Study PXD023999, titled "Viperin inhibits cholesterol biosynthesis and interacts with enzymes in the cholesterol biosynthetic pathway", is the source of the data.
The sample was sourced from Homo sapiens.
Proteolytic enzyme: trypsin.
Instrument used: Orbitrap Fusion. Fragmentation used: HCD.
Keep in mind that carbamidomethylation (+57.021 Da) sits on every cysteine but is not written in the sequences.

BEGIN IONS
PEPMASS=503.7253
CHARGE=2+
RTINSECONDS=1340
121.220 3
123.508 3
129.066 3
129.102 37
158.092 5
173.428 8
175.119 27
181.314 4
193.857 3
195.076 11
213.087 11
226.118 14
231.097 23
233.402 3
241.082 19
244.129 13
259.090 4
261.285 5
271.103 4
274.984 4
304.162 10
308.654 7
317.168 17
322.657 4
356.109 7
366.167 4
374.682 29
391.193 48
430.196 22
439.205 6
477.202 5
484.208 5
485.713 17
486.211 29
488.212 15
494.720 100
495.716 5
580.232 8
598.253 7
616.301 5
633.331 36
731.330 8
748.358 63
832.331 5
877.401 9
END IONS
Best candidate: EEDKNSER
Est. probability: 99%
Not ruled out: none close
PTMs: none
Monoisotopic mass: 1005.4363 Da
Precursor mass error: -0.3 ppm
Intensity explained: 72%
Backbone bonds with an ion: 6 of 7
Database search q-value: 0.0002
Protein: Bcl-2-associated transcription factor 1 (BCLAF1, Q9NYF8)
Protein positions: 480-487
Protein's organism: Homo sapiens
Order not fixed by the main ion series: K4-N5
Peaks accounted for: 494.720 precursor-H2O(2+), 748.358 y6, 391.193 y3, 633.331 y5, 374.682 y6(2+), 175.119 y1, 231.097 a2, 430.196 y7-H2O(2+), 241.082 b2-H2O, 317.168 y5(2+), 488.212 y4-NH3, 244.129 internal DK, 304.162 y2, 877.401 y7, 731.330 y6-NH3, 356.109 b3-H2O, 308.654 y5-NH3(2+), 439.205 y7(2+), 832.331 b7, 616.301 y5-NH3, 158.092 y1-NH3, 484.208 b4-H2O, 259.090 b2, 366.167 y6-NH3(2+)